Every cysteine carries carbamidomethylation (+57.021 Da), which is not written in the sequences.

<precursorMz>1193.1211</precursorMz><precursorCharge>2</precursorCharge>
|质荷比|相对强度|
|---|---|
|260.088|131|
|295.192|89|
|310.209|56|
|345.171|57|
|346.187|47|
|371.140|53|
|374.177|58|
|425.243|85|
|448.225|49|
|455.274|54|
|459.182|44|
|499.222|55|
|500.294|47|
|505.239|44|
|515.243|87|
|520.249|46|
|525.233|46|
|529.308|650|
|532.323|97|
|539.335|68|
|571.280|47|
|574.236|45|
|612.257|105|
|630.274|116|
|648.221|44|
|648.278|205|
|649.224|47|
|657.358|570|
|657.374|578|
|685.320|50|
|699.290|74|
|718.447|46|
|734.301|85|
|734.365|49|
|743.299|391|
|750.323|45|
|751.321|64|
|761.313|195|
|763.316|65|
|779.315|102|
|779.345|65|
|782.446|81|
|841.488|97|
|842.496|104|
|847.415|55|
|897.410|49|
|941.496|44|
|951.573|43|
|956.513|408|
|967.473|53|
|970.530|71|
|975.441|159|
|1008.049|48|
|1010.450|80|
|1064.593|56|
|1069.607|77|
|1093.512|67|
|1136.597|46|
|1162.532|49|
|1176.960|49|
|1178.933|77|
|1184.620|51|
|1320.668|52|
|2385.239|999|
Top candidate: DGSIATSM[Oxidation]PVLDLIDAIQPGSIR
Est. probability: 0.90
Molecular formula: C102H173N27O36S; Theoretical neutral mass: 2384.2257 Da; Error: +0.8 ppm; Backbone bonds with an ion: 8 of 22; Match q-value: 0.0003; Residues whose order the peaks leave open: D1-S3, I4-M8, P9-V10, L11-L13, A16-I17, P19-R23
Ion assignments: 260.09 b3, 310.21 internal PVL, 529.31 y5, 657.37 y6, 761.31 b8-18, 779.32 b8, 841.49 y8, 842.50 y8 isotope, 956.51 y9, 975.44 b10, 1069.61 y10, 1184.62 precursor-17^2+, 2385.24 precursor

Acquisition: The proteins were cleaved with trypsin. Data were collected on timsTOF Pro.